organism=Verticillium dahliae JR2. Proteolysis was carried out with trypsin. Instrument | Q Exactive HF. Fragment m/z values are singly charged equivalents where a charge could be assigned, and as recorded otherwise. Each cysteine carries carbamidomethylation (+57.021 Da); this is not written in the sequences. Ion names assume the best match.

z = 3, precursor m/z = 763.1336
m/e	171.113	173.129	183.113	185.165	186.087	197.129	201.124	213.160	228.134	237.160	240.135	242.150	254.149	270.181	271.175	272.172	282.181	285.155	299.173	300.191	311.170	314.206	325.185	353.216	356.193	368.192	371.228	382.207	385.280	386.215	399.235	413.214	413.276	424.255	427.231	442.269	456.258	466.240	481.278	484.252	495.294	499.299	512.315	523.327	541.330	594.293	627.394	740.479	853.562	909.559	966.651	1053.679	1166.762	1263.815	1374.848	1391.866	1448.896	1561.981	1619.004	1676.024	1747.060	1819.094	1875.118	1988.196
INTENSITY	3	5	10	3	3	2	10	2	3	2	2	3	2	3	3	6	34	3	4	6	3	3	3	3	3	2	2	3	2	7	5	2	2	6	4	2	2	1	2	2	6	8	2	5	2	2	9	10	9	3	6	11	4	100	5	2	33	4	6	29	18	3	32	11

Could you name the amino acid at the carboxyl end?
Arginine, symbol R.

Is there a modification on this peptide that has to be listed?
No modifications to list.

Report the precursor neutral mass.
Multiplying (m/z − 1.00728) by 3 gives a neutral mass of 2286.379 Da.

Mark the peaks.
272.172 y2 +PR
386.215 y3 +N
499.299 y4 +L
627.394 y5 +K
740.479 y6 +L
853.562 y7 +L
966.651 y8 +L
1053.679 y9 +S
1166.762 y10 +L
1263.815 y11 +P
1391.866 y12 +Q
1448.896 y13 +G
1561.981 y14 +I
1619.004 y15 +G
1676.024 y16 +G
1747.060 y17 +A
909.559 y18++ +A
1875.118 y19 +G
1988.196 y20 +L
201.124 b2 +VT
300.191 b3 +V
413.276 b4 +L
541.330 b6 +GA
1374.848 y12-NH3
183.113 b2-H2O
282.181 b3-H2O
523.327 b6-H2O
173.129 a2
385.280 a4
171.113 internal LG
185.165 internal VL-CO
186.087 internal GQ
213.160 internal VL
228.134 internal LN
242.150 internal LGA
270.181 internal VLG
285.155 internal GGIG
299.173 internal IGQ
314.206 internal TVL
325.185 internal LNP
356.193 internal GIGQ
371.228 internal TVLG

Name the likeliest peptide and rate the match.
VTVLGAAGGIGQPLSLLLKLNPR (confidence 99%)

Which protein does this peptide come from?
Malate dehydrogenase (BJF96_g5591, A0A2J8CJ05), residues 21 to 43.